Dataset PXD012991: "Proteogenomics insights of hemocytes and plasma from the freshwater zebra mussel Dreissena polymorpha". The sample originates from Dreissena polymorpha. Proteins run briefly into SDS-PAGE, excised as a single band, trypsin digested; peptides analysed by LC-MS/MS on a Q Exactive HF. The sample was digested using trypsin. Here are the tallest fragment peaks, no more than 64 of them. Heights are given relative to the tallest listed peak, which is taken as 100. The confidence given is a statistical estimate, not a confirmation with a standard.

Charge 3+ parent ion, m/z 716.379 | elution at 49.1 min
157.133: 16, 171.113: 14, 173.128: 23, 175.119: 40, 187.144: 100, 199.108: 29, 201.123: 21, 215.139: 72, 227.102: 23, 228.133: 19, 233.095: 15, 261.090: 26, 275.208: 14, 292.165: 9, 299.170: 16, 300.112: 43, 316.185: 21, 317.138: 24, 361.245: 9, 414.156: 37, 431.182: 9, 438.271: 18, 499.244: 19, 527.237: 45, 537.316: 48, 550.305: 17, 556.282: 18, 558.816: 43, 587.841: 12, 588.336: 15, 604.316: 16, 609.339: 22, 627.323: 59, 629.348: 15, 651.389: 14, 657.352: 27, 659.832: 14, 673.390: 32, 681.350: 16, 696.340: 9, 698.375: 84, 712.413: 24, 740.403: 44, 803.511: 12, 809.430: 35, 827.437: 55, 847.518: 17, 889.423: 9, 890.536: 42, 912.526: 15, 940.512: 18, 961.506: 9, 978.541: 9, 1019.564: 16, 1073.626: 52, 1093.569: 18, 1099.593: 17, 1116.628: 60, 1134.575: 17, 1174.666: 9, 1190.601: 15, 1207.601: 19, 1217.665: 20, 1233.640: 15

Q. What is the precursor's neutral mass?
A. Mass (neutral) 2146.115 Da, computed as (m/z − 1.00728) × 3.

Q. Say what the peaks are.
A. 275.208 = y2+; 438.271 = y3+; 651.389 = y5+; 978.541 = y8+; 1093.569 = y9+; 1207.601 = y10+; 604.316 = y10++; 556.282 = b5+; 627.323 = b6+; 740.403 = b7+; 827.437 = b8+; 940.512 = b9+; 961.506 = y8-NH3+; 1190.601 = y10-NH3+; 809.430 = b8-H2O+; 712.413 = a7+; 912.526 = a9+

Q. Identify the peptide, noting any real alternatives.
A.
#1 DRNGLALSLNDNNVNVYKK | near certain, 99%

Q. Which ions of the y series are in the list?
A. y2, y3, y5, y8, y9 and y10.